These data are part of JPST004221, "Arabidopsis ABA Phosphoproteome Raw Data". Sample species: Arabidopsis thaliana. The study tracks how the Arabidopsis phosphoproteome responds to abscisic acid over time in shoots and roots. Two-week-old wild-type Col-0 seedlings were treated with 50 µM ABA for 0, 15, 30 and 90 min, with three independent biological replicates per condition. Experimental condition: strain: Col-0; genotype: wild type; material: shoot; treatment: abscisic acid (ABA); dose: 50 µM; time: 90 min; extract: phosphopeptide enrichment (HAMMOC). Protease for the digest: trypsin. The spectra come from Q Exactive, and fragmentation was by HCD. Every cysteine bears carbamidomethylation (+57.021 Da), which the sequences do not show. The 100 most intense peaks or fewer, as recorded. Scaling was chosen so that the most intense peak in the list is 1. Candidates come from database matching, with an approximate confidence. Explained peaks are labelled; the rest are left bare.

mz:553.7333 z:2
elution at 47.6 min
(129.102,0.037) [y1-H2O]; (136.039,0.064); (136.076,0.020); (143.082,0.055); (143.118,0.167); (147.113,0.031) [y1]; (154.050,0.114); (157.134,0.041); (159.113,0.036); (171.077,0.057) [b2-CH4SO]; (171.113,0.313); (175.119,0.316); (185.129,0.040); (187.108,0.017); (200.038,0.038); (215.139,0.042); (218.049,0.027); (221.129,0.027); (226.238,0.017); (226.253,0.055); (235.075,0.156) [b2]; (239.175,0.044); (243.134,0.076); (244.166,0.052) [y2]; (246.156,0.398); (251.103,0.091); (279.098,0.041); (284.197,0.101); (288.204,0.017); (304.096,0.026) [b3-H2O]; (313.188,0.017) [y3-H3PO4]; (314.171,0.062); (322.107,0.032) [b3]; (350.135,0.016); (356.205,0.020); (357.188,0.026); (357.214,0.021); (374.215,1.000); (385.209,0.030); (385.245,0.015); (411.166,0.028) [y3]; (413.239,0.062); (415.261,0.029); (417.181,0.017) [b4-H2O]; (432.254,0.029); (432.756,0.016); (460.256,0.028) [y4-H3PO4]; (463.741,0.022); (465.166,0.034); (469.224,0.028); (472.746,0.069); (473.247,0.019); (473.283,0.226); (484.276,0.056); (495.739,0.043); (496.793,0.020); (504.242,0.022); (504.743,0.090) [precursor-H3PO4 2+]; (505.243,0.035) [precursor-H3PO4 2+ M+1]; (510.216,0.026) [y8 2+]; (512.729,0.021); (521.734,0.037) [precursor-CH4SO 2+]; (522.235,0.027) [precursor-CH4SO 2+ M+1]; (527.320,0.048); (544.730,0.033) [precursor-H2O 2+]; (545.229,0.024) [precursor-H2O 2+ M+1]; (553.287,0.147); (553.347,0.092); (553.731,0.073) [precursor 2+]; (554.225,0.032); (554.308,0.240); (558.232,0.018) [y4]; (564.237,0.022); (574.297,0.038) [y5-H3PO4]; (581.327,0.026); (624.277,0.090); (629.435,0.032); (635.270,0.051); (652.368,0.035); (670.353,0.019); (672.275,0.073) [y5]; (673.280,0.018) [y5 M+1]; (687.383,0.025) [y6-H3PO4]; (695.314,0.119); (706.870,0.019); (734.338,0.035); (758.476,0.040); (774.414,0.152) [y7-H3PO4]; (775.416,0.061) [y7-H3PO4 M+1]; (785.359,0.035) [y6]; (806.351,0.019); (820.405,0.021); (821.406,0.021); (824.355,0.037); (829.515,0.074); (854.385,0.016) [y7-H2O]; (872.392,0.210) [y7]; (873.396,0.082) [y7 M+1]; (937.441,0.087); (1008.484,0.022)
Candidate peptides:
  SM[+15.9949]SINFS[+79.9663]PK | 0.99
Mods: oxidation on M2 and phosphorylation on S7 | Chemical formula: C44H72N11O18PS | Monoisotopic mass: 1105.4515 Da | Bond coverage: 8 of 8 | Neutral mass: 1105.452 Da | Residues the ladder does not order: none